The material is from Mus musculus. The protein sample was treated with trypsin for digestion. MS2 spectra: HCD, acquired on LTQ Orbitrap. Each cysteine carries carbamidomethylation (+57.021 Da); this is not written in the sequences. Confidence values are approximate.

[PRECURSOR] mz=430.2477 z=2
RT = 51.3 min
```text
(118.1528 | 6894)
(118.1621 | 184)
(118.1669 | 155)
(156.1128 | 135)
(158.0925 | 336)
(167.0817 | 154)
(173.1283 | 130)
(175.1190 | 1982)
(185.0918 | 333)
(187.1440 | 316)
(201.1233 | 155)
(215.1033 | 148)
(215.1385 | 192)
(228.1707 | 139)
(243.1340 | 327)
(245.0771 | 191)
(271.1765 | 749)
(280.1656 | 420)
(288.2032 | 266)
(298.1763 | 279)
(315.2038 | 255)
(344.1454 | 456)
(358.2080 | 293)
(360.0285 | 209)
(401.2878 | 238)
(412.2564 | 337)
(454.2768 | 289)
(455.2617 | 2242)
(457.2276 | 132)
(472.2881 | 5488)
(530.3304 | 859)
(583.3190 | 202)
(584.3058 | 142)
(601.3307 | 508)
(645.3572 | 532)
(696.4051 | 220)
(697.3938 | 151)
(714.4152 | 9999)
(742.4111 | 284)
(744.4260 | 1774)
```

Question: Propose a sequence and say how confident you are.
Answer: [+28.0313]-SVDEIIR
Confidence: highly likely, 90%

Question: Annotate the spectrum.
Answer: 158.09 (y1-17); 175.12 (y1); 187.14 (a2); 215.14 (b2); 271.18 (y2-17); 288.20 (y2); 401.29 (y3); 530.33 (y4); 645.36 (y5); 744.43 (y6)

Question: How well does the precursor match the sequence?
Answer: Since the calculated m/z is 430.2478, the error works out to -0.3 ppm.

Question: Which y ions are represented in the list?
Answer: y1, y2, y3, y4, y5 and y6.